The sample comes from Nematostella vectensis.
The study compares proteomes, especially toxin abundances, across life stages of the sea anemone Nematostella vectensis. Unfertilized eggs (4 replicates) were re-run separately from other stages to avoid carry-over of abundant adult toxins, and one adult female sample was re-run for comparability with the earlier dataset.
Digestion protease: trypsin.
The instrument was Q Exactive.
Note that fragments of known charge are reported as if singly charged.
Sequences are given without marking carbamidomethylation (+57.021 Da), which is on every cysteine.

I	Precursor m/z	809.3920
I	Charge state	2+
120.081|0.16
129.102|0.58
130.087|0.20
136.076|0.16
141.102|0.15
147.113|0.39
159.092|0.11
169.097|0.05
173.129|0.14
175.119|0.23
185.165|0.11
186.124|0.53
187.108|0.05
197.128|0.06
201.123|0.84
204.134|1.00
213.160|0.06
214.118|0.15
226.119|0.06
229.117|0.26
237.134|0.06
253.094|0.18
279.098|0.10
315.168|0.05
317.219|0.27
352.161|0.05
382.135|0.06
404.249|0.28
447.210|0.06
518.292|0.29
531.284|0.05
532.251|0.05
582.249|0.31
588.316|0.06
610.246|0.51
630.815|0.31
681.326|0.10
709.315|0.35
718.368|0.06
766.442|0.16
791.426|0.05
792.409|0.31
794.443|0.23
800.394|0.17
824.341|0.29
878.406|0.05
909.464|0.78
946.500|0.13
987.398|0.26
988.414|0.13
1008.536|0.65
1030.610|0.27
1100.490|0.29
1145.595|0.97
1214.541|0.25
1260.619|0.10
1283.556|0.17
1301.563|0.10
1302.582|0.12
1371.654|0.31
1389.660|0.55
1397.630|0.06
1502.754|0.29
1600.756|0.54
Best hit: DIEDHVDYLNSLGK
Conf.: secure
Elemental formula: C70H108N18O26; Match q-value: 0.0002
Matched peaks: {"147.113": "y(1)", "204.134": "y(2)", "317.219": "y(3)", "404.249": "y(4)", "518.292": "y(5)", "794.443": "y(7)", "909.464": "y(8)", "1008.536": "y(9)", "1145.595": "y(10)", "1260.619": "y(11)", "630.815": "y(11)(2+)", "1389.660": "y(12)", "1502.754": "y(13)", "229.117": "b(2)", "610.246": "b(5)", "709.315": "b(6)", "824.341": "b(7)", "987.398": "b(8)", "1100.490": "b(9)", "1214.541": "b(10)", "1301.563": "b(11)", "129.102": "y(1)-18", "130.087": "y(1)-17", "186.124": "y(2)-18", "187.108": "y(2)-17", "1371.654": "y(12)-18", "1283.556": "b(11)-18", "1397.630": "b(12)-17", "201.123": "a(2)", "582.249": "a(5)", "800.394": "precursor-18(2+)", "237.134": "internal HV", "253.094": "internal DH", "279.098": "internal DY", "315.168": "internal LNS", "352.161": "internal DHV", "382.135": "internal EDH", "136.076": "immonium Y"}